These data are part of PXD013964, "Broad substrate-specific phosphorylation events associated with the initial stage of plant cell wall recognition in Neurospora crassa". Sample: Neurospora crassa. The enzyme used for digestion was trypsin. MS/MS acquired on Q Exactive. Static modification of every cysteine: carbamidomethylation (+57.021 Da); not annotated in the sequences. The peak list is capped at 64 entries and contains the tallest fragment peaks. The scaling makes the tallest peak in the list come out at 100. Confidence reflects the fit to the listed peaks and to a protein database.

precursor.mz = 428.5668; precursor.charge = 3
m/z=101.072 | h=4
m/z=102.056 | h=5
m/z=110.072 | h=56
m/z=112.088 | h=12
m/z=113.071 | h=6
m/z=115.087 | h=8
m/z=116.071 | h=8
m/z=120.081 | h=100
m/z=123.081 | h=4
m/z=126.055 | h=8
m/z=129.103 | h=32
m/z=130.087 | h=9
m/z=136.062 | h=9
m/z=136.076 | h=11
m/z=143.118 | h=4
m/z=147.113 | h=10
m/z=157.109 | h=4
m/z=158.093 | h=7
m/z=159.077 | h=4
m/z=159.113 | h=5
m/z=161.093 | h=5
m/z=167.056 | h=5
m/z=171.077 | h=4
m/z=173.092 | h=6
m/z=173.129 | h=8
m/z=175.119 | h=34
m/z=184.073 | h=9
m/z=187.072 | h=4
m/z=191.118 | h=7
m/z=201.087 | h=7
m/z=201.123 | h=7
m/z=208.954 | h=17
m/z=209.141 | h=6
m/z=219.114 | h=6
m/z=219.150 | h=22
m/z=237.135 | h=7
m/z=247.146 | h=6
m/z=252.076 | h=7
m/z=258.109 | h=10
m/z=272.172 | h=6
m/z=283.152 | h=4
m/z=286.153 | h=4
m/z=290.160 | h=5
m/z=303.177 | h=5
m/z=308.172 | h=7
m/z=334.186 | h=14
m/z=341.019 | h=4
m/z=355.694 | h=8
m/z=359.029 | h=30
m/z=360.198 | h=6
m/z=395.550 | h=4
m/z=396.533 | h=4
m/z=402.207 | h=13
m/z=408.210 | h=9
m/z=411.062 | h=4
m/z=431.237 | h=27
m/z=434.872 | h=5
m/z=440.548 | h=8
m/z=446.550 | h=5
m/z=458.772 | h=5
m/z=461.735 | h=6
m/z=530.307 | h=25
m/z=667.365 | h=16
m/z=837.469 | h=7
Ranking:
#1 VFAEGLHVAGQR | 99%
Molecular formula: C57H90N18O16
Calculated mass: 1282.6782 Da
Precursor error: +0.3 ppm
Share of listed intensity explained: 59%
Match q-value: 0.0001
From protein: Profilin (NCU06397, V5IQ46)
Observed mass: 1282.679 Da
Residues the ladder does not order: V1-F2, A3-E4, G5-L6
Marked peaks:
m/z=101.072 | h=4 | annotation=immonium Q
m/z=102.056 | h=5 | annotation=immonium E
m/z=110.072 | h=56 | annotation=immonium H
m/z=112.088 | h=12 | annotation=immonium R-NH3
m/z=113.071 | h=6 | annotation=?
m/z=115.087 | h=8 | annotation=?
m/z=116.071 | h=8 | annotation=?
m/z=120.081 | h=100 | annotation=immonium F
m/z=123.081 | h=4 | annotation=?
m/z=126.055 | h=8 | annotation=?
m/z=129.103 | h=32 | annotation=?
m/z=130.087 | h=9 | annotation=?
m/z=136.062 | h=9 | annotation=?
m/z=136.076 | h=11 | annotation=?
m/z=143.118 | h=4 | annotation=?
m/z=147.113 | h=10 | annotation=?
m/z=157.109 | h=4 | annotation=y1-H2O
m/z=158.093 | h=7 | annotation=y1-NH3
m/z=159.077 | h=4 | annotation=int. EG-CO
m/z=159.113 | h=5 | annotation=?
m/z=161.093 | h=5 | annotation=?
m/z=167.056 | h=5 | annotation=?
m/z=171.077 | h=4 | annotation=?
m/z=173.092 | h=6 | annotation=int. AE-CO
m/z=173.129 | h=8 | annotation=?
m/z=175.119 | h=34 | annotation=y1
m/z=184.073 | h=9 | annotation=?
m/z=187.072 | h=4 | annotation=int. EG
m/z=191.118 | h=7 | annotation=int. FA-CO
m/z=201.087 | h=7 | annotation=int. AE
m/z=201.123 | h=7 | annotation=?
m/z=208.954 | h=17 | annotation=?
m/z=209.141 | h=6 | annotation=int. HV-CO
m/z=219.114 | h=6 | annotation=int. FA
m/z=219.150 | h=22 | annotation=a2
m/z=237.135 | h=7 | annotation=int. HV
m/z=247.146 | h=6 | annotation=b2
m/z=252.076 | h=7 | annotation=?
m/z=258.109 | h=10 | annotation=int. AEG
m/z=272.172 | h=6 | annotation=?
m/z=283.152 | h=4 | annotation=?
m/z=286.153 | h=4 | annotation=y2-NH3
m/z=290.160 | h=5 | annotation=?
m/z=303.177 | h=5 | annotation=y2
m/z=308.172 | h=7 | annotation=int. GLH
m/z=334.186 | h=14 | annotation=y6 2+
m/z=341.019 | h=4 | annotation=?
m/z=355.694 | h=8 | annotation=?
m/z=359.029 | h=30 | annotation=?
m/z=360.198 | h=6 | annotation=y3
m/z=395.550 | h=4 | annotation=?
m/z=396.533 | h=4 | annotation=?
m/z=402.207 | h=13 | annotation=?
m/z=408.210 | h=9 | annotation=?
m/z=411.062 | h=4 | annotation=?
m/z=431.237 | h=27 | annotation=y4
m/z=434.872 | h=5 | annotation=?
m/z=440.548 | h=8 | annotation=?
m/z=446.550 | h=5 | annotation=?
m/z=458.772 | h=5 | annotation=?
m/z=461.735 | h=6 | annotation=?
m/z=530.307 | h=25 | annotation=y5
m/z=667.365 | h=16 | annotation=y6
m/z=837.469 | h=7 | annotation=y8